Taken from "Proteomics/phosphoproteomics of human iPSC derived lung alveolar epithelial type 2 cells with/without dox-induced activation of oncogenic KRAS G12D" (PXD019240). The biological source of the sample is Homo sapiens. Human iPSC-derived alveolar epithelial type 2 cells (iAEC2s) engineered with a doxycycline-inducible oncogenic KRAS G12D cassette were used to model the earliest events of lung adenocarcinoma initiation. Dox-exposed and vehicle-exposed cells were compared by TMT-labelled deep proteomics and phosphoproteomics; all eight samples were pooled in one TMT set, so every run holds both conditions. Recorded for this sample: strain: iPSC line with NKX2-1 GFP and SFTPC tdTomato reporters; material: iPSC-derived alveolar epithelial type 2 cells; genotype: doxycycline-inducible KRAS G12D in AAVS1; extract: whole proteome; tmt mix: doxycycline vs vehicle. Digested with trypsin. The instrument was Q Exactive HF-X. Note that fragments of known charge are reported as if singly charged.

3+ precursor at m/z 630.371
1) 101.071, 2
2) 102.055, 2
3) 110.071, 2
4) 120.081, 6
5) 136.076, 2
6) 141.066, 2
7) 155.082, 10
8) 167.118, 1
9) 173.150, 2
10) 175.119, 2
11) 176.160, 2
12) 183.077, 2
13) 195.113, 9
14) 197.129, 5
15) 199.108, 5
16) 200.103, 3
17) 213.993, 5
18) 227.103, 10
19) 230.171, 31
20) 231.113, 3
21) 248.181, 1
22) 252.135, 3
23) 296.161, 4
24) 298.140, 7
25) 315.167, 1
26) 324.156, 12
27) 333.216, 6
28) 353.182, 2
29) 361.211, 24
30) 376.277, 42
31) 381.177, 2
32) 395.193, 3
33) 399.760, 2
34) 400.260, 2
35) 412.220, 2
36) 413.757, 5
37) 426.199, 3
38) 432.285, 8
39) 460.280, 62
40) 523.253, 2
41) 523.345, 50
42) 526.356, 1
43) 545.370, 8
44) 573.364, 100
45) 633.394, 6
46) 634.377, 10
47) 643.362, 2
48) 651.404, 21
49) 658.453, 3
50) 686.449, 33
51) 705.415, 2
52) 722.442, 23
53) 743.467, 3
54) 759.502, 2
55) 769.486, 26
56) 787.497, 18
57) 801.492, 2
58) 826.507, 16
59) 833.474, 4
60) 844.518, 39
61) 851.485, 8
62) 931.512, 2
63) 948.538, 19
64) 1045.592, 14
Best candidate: (tmt)-MVIITGPPEAQFK(tmt) (0.99)
Mods: a TMT 6/10/11-plex tag on the N-terminus and a TMT 6/10/11-plex tag on K13
Chemical formula: C82[13C]8H147N17[15N]2O22S
Monoisotopic mass: 1888.0898 Da
Intensity explained: 93%
Bonds covered: 12 of 12
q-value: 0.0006
Peak annotations: {"imm. Q": 101.071, "imm. E": 102.055, "imm. F": 120.081, "internal GP": 155.082, "internal PP-CO": 167.118, "internal PP": 195.113, "internal PE-CO": 199.108, "internal AQ": 200.103, "internal PE": 227.103, "intact tag": 230.171, "internal GPP": 252.135, "internal PEA": 298.140, "internal PPE": 324.156, "a1": 333.216, "internal TGPP": 353.182, "b1": 361.211, "y1": 376.277, "internal GPPE": 381.177, "internal PPEA": 395.193, "internal PEAQ": 426.199, "a2": 432.285, "b2": 460.280, "internal PPEAQ": 523.253, "y2": 523.345, "a3": 545.370, "b3": 573.364, "y3-H2O": 633.394, "y3-NH3": 634.377, "y3": 651.404, "a4": 658.453, "b4": 686.449, "y4-NH3": 705.415, "y4": 722.442, "a5": 759.502, "b5-H2O": 769.486, "b5": 787.497, "b6-H2O": 826.507, "y5-H2O": 833.474, "b6": 844.518, "y5": 851.485, "y6-NH3": 931.512, "y6": 948.538, "y7": 1045.592}